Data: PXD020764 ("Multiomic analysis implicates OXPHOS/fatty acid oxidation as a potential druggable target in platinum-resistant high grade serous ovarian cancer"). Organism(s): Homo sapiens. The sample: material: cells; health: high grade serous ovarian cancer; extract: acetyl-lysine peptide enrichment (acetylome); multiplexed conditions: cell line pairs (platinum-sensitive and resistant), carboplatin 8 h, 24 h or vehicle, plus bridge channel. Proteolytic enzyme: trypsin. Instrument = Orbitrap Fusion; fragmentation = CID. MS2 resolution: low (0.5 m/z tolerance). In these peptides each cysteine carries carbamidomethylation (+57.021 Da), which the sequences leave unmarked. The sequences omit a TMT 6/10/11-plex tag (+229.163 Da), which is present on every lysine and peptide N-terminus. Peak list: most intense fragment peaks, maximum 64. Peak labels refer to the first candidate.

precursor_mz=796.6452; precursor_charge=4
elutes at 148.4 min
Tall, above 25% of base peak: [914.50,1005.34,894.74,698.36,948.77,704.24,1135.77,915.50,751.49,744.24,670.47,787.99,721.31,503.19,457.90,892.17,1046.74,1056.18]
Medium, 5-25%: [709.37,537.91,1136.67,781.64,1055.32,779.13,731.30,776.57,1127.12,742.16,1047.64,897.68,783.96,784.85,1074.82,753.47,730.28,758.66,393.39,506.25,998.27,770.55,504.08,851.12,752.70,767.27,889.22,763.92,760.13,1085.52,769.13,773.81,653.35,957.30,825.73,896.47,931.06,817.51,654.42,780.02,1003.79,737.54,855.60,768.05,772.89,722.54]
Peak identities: 503.19 is y5 | 730.28 is y7 | 817.51 is y8 | 914.50 is y9 | 457.90 is y9^2 | 537.91 is y10^2 | 892.17 is b12^2 | 948.77 is b13^2 | 1005.34 is b14^2 | 1135.77 is b16^2 | 896.47 is y9-18 | 772.89 is b10-18^2 | 504.08 is y5 iso1
Call: DYEFMWNPHLGYILTCPSNLGTGLR (prob. 90%)
Modified residues: only the fixed ones
Chemical formula: C142[13C]4H216N35[15N]O40S2
Theoretical neutral mass: 3182.5521 Da
Share of listed intensity explained: 33%
Backbone bonds with an ion: 8 of 24
Residues whose order the peaks leave open: D1-Y12, N19-L20, G21-R25